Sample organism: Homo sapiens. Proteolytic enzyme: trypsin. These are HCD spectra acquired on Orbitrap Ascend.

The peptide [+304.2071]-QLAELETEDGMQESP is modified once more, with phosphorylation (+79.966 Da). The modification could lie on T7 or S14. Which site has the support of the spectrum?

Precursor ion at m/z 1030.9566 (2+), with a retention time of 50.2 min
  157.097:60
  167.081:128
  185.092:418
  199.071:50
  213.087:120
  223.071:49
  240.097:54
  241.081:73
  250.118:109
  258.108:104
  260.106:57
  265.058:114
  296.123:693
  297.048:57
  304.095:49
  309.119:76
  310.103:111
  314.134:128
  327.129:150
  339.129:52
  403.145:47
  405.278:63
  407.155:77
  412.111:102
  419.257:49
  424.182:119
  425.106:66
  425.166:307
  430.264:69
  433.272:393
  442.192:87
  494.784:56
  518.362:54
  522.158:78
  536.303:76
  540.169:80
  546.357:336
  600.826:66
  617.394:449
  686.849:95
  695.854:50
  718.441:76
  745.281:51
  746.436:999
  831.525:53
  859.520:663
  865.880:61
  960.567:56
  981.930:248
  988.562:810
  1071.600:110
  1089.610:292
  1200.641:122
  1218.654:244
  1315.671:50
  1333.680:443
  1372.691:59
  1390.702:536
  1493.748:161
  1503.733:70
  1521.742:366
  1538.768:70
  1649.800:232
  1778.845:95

The signal assigned to b9+ at 1333.680, b10+ at 1390.702 and b11+ at 1521.742 is compatible with S14 and not with T7. The modification is placed on S14, which gives [+304.2071]-QLAELETEDGMQES[+79.9663]P.

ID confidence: 99%
Assignments: 185.09 [y2-H3PO4+], 240.10 [internal QE-H2O], 258.11 [internal QE], 260.11 [internal MQ], 265.06 [y2-H2O+], 297.05 [internal ES[+79.9663]], 304.10 [internal DGM], 314.13 [y3-H3PO4+], 403.15 [internal TEDG], 405.28 [a1+], 412.11 [y3+], 425.11 [internal QES[+79.9663]], 433.27 [b1+], 442.19 [y4-H3PO4+], 518.36 [a2+], 522.16 [y4-H2O+], 540.17 [y4+], 546.36 [b2+], 617.39 [b3+], 718.44 [a4+], 745.28 [y7-H3PO4+], 746.44 [b4+], 831.53 [a5+], 859.52 [b5+], 960.57 [a6+], 988.56 [b6+], 1071.60 [b7-H2O+], 1089.61 [b7+], 1200.64 [b8-H2O+], 1218.65 [b8+], 1315.67 [b9-H2O+], 1333.68 [b9+], 1372.69 [b10-H2O+], 1390.70 [b10+], 1493.75 [a11+], 1503.73 [b11-H2O+], 1521.74 [b11+], 1649.80 [b12+], 1778.85 [b13+]